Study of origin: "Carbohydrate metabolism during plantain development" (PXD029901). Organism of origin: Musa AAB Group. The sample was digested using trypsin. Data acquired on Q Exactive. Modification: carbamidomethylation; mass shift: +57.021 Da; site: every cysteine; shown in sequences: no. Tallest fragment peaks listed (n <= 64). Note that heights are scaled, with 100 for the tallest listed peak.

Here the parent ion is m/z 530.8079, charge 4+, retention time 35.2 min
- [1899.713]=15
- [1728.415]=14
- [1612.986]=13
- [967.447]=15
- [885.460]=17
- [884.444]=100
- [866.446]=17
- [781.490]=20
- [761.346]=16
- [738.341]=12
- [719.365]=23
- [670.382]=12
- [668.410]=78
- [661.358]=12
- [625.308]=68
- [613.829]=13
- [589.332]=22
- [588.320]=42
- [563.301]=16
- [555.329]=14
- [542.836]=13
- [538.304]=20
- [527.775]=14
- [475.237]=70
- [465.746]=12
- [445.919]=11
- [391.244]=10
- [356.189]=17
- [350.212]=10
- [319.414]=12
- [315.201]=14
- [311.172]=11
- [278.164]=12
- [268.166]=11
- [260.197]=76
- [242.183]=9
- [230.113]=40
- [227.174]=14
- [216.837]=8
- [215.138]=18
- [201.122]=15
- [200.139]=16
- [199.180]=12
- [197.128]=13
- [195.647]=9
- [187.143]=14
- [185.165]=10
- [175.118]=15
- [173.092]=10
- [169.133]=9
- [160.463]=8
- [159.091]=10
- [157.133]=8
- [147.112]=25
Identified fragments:
y1+ +K 147.112
y2+ +L 260.197
y8+ 884.444
y10++ +GI 527.775
y11++ +A 563.301
y12++ +T 613.829
b2+ +AK 200.139
b5+ +NLQ 555.329
b5++ 278.164
b6+ +L 668.410
b7+ +L 781.490
b7++ 391.244
y8-H2O+ 866.446
y13-H2O++ 661.358
b5-NH3+ 538.304
int(TAG) 230.113
int(NLQ) 356.189
Assignment: AKNLQLLLTAGIGSDHIDLK
Assignment confidence: firm, 99%
Mods: none
Elemental formula: C94H162N26O29
Calculated monoisotopic mass: 2119.2001 Da
Mass error: +1.1 ppm
Matched intensity: 45%
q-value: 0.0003
Observed mass: 2119.202 Da